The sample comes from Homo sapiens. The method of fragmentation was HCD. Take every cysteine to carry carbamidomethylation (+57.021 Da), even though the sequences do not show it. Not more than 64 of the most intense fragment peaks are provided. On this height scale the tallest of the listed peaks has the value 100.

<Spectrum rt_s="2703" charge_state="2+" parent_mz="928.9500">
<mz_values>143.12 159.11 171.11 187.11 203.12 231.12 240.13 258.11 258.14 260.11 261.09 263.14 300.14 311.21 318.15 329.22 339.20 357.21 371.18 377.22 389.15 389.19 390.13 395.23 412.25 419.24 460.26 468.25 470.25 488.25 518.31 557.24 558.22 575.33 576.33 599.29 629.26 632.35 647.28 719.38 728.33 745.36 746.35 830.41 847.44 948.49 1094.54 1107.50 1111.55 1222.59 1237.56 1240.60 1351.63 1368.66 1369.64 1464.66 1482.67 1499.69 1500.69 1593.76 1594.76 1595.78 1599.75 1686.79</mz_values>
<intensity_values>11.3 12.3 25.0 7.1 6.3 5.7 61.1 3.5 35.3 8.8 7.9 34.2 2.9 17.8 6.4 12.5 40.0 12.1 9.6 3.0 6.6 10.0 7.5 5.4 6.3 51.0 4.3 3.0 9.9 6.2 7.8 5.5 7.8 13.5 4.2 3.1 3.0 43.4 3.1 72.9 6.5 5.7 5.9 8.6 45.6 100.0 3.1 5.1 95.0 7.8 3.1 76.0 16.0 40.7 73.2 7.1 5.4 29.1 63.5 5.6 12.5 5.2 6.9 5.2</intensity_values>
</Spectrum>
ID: VASVMQ[+0.9840]EYTQSGGVRPF - good, 95%; VASVMQEYTQSGGVRPF at M+1 - speculative, 5%
The 1 Da shift has two readings: isotope or deamidation.
Modified residues: deamidation on Q6
Formula: C81H125N21O27S
Matched intensity: 84%
Measured neutral mass: 1855.885 Da
Assigned peaks under the best match: 143.12 [a2], 159.11 [internal SV-CO], 171.11 [b2], 187.11 [internal SV], 203.12 [internal VM-CO], 231.12 [internal VM], 240.13 [b3-H2O], 258.14 [b3], 261.09 [internal MQ[+0.9840]], 263.14 [y2], 300.14 [internal SVM-H2O], 318.15 [internal SVM], 329.22 [a4], 339.20 [b4-H2O], 357.21 [b4], 390.13 [internal MQ[+0.9840]E], 419.24 [y3], 460.26 [a5], 470.25 [b5-H2O], 488.25 [b5], 518.31 [y4], 575.33 [y5], 599.29 [b6-H2O], 632.35 [y6], 719.38 [y7], 728.33 [b7-H2O], 746.35 [b7], 830.41 [y8-NH3], 847.44 [y8], 948.49 [y9], 1111.55 [y10], 1222.59 [y11-H2O], 1240.60 [y11], 1351.63 [y12-H2O], 1369.64 [y12], 1482.67 [y13-H2O], 1500.69 [y13], 1594.76 [b15], 1599.75 [y14], 1686.79 [y15]